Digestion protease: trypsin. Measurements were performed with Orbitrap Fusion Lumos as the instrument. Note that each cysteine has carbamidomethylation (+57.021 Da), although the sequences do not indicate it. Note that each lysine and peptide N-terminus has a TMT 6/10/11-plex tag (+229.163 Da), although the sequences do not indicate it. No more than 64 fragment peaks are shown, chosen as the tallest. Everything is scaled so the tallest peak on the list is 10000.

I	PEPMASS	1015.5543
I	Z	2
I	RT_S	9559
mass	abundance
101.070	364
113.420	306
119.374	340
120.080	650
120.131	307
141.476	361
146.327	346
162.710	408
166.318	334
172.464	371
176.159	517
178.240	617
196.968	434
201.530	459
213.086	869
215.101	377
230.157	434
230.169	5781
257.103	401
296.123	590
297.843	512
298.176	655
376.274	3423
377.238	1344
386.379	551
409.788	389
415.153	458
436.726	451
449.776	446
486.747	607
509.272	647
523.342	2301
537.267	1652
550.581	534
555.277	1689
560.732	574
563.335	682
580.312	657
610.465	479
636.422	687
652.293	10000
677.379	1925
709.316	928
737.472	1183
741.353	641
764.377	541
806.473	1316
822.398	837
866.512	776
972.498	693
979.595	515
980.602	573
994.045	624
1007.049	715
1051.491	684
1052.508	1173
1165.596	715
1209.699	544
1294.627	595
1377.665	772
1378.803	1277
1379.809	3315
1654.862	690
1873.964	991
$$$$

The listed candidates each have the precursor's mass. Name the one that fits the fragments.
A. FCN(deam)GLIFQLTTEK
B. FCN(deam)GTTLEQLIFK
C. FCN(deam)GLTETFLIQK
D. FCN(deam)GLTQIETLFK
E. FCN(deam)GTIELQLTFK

FCN(deam)GLTQIETLFK, candidate D.

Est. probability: 0.99
Fragment ions: 101.070: Imm-Q, 120.080: Imm-F, 230.169: intact tag, 376.274: y1, 377.238: b1, 509.272: a2, 523.342: y2, 537.267: b2, 636.422: y3, 652.293: b3, 709.316: b4, 737.472: y4, 822.398: b5, 866.512: y5, 979.595: y6, 980.602: y6 iso1, 1007.049: p-NH3++, 1051.491: b7, 1377.665: b10-NH3, 1378.803: y10